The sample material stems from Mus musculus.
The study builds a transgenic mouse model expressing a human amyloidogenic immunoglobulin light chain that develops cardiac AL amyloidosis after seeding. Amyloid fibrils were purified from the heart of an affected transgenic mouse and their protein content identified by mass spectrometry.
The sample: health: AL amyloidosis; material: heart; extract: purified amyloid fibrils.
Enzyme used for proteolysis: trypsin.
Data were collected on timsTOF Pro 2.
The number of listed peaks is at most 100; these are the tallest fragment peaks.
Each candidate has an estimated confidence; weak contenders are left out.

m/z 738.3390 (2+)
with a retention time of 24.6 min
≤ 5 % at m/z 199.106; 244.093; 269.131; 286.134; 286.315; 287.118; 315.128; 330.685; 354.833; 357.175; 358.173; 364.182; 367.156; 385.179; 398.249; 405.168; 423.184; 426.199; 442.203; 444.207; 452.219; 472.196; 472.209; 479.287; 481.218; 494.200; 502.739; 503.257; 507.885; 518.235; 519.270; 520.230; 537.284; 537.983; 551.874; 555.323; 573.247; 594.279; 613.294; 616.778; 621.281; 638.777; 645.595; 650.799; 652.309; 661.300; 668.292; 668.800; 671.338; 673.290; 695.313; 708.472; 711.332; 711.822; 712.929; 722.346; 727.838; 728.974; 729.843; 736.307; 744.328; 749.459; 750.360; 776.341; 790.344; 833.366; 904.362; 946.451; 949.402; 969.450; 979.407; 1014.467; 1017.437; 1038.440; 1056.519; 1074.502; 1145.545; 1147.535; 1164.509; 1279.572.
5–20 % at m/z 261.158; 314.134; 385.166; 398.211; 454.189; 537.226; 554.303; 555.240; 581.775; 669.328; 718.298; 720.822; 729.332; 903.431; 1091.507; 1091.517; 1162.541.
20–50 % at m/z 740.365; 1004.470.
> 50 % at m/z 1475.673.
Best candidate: (fo)-LGDASTYADGVHNK (confidence 85%)
Modified residues: formylation on the N-terminus
Mass error: -3.6 ppm
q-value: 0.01
Observed mass: 1474.663 Da
Peak labels: {"261.16": "y2+", "398.21": "y3+", "554.30": "y5+", "669.33": "y6+", "740.37": "y7+", "903.43": "y8+", "452.22": "y8++", "1004.47": "y9+", "502.74": "y9++", "1091.51": "y10+", "1162.54": "y11+", "581.78": "y11++", "199.11": "b2+", "314.13": "b3+", "385.17": "b4+", "472.21": "b5+", "573.25": "b6+", "736.31": "b7+", "979.41": "b10+", "537.28": "y5-NH3+", "652.31": "y6-NH3+", "722.35": "y7-H2O+", "367.16": "b4-H2O+", "454.19": "b5-H2O+", "555.24": "b6-H2O+", "718.30": "b7-H2O+", "904.36": "b9-H2O+", "357.18": "a4+", "444.21": "a5+", "729.33": "p-H2O++", "1475.67": "p+", "244.09": "internal-GDA", "423.18": "internal-ASTY"}